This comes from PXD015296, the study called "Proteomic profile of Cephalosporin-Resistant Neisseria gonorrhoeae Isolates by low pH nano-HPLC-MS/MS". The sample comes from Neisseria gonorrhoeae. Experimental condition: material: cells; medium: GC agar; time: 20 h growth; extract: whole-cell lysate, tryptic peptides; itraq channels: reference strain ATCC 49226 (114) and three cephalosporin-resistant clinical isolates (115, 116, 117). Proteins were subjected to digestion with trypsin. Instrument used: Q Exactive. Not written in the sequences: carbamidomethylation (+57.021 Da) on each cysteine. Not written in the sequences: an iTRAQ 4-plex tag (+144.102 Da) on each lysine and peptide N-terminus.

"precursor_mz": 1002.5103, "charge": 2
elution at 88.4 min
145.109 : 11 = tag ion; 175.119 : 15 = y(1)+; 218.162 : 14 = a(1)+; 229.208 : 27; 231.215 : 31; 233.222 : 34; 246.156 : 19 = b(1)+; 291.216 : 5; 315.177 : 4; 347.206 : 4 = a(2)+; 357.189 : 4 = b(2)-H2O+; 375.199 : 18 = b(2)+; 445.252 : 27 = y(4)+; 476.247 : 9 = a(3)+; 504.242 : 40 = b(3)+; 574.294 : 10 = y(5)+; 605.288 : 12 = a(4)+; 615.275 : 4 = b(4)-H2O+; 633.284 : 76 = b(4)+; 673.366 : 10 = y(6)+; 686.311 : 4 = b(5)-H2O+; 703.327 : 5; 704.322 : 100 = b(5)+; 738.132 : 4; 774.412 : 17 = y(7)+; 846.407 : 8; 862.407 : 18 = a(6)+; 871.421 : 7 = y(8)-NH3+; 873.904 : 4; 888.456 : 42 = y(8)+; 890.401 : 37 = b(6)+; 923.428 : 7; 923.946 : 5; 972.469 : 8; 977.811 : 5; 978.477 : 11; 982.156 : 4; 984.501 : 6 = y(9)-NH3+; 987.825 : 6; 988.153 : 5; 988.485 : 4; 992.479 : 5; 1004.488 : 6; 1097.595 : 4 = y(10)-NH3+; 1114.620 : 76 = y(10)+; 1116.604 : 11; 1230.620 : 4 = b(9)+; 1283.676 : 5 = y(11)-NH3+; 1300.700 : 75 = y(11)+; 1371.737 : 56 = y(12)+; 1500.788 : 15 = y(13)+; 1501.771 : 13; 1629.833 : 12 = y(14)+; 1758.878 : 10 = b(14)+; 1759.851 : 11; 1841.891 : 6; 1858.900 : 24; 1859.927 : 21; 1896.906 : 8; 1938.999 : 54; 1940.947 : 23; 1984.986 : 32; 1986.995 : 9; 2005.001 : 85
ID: TEEEAWLLNTVEAQAR
Match probability: 99%
Could also be: -
Modifications: only the fixed ones
Formula: C84[13C]3H138N23[15N]O30
Calculated mass: 2003.0082 Da
Intensity explained: 61%
Bonds covered: 13 of 15
Source protein: Protease HtpX homolog (htpX, Q5F9J4)
Position in protein: 73-88
Taxon: Neisseria gonorrhoeae
Measured neutral mass: 2003.006 Da